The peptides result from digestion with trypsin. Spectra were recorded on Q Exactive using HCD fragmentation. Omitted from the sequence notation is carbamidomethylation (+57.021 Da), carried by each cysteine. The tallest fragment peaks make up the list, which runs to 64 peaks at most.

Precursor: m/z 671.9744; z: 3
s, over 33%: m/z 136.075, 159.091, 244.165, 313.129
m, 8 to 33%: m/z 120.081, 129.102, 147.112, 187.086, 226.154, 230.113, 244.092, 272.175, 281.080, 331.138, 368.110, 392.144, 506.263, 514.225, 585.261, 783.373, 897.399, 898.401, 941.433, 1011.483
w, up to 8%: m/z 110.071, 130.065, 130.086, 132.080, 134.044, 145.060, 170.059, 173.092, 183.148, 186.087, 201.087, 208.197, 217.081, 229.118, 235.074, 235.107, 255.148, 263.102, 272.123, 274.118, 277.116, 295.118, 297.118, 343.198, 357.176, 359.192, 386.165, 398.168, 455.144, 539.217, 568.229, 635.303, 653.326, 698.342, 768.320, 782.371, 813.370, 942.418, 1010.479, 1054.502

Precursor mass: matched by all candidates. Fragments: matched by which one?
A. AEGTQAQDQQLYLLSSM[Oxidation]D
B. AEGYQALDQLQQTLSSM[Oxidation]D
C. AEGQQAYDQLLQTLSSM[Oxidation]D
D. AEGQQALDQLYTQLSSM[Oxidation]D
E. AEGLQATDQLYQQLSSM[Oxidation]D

Answer D: AEGQQALDQLYTQLSSM[Oxidation]D. Matches (b and y ions) = 6 for A, 6 for B, 9 for C, 13 for D and 6 for E.

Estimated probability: 99%
Fragment annotation: 134.044 = y1, 136.075 = Y immonium, 173.092 = a2, 201.087 = b2, 217.081 = y2-CH4SO, 230.113 = a3, 281.080 = y2, 343.198 = internal-TQL, 357.176 = internal-LDQ, 368.110 = y3, 386.165 = b4, 455.144 = y4, 506.263 = internal-QLYT, 514.225 = b5, 568.229 = y5, 585.261 = b6, 698.342 = b7, 813.370 = b8, 941.433 = b9, 1054.502 = b10